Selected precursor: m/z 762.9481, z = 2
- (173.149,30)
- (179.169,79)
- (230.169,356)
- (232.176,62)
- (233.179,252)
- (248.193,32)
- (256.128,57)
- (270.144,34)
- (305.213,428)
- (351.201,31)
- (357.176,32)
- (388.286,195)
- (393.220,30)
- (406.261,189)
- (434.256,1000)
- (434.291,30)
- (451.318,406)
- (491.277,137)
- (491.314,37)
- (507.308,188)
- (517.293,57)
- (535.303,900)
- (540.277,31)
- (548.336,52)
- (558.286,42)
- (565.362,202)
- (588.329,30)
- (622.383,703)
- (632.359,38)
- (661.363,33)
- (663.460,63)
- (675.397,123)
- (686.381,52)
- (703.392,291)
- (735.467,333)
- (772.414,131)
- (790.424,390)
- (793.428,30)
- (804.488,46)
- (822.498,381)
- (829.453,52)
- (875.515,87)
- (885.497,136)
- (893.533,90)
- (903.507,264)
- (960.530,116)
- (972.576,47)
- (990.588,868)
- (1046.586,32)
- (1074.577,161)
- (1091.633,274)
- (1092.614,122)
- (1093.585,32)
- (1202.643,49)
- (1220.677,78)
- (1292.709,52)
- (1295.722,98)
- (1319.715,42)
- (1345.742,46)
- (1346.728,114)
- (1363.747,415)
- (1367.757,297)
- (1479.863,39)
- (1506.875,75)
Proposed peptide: (+304.21)-ETPASLGNK(+304.21)
Certainty: 99%
Error: +0.8 ppm; Intensity explained: 73%; Cleavages seen: 8 of 8; Measured neutral mass: 1523.882 Da; Order not fixed by the main ion series: none
Fragment assignments:
b1 434.256
b2 535.303
y7 990.588
y3 622.383
tag ion 305.213
y1 451.318
b5 790.424
y5 822.498
y4 735.467
b4 703.392
y8 1091.633
b6 903.507
y2 565.362
a1 406.261
a2 507.308
b8 1074.577
b6-18 885.497
b5-18 772.414
a4 675.397
b7 960.530
y6 893.533
a6 875.515
int(PAS) 256.128
b2-18 517.293
y2-17 548.336
y7-18 972.576
y5-18 804.488
b3 632.359
int(TPA) 270.144
int(TPAS) 357.176
int(PASLGN) 540.277
y1-17 434.291

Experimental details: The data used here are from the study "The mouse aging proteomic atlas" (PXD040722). Sample from Mus musculus. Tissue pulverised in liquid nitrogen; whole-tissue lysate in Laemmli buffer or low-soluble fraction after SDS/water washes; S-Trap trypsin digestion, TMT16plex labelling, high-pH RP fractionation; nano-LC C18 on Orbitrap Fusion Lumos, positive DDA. Digestion: trypsin. Analysis was carried out on Orbitrap Fusion Lumos.